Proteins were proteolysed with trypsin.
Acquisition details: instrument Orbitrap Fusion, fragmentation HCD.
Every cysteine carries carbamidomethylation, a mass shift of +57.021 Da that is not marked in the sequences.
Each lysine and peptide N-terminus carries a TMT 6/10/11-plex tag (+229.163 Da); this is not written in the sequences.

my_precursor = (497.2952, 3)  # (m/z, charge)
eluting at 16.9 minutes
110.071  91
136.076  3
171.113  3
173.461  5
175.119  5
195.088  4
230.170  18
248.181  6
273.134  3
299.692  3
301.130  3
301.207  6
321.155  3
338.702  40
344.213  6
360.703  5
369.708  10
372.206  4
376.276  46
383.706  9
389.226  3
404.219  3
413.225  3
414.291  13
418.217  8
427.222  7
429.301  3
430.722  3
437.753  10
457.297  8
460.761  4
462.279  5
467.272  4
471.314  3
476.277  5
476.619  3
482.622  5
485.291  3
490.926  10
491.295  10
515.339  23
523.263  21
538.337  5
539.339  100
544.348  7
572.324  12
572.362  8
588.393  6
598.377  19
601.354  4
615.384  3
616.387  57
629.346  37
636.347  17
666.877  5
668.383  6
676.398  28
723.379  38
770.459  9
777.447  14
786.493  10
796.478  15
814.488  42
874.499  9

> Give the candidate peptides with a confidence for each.
ALTTPTHYK (99%)

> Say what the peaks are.
376.276 -> y1, 539.339 -> y2, 676.398 -> y3, 338.702 -> y3++, 777.447 -> y4, 389.226 -> y4++, 874.499 -> y5, 437.753 -> y5++, 301.207 -> b1, 414.291 -> b2, 515.339 -> b3, 616.387 -> b4, 814.488 -> b6, 476.277 -> b7++, 598.377 -> b4-H2O, 796.478 -> b6-H2O, 467.272 -> b7-H2O++, 588.393 -> a4, 786.493 -> a6, 491.295 -> prec-H2O+++, 273.134 -> HY-CO internal, 301.130 -> HY internal, 110.071 -> imm. H, 136.076 -> imm. Y, 230.170 -> cleaved tag

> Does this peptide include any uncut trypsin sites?
No.

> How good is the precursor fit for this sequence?
The computed m/z is 497.2975; the error is therefore -4.6 ppm.

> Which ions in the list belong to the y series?
y1, y2, y3, y4 and y5.

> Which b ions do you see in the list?
b1, b2, b3, b4, b6 and b7.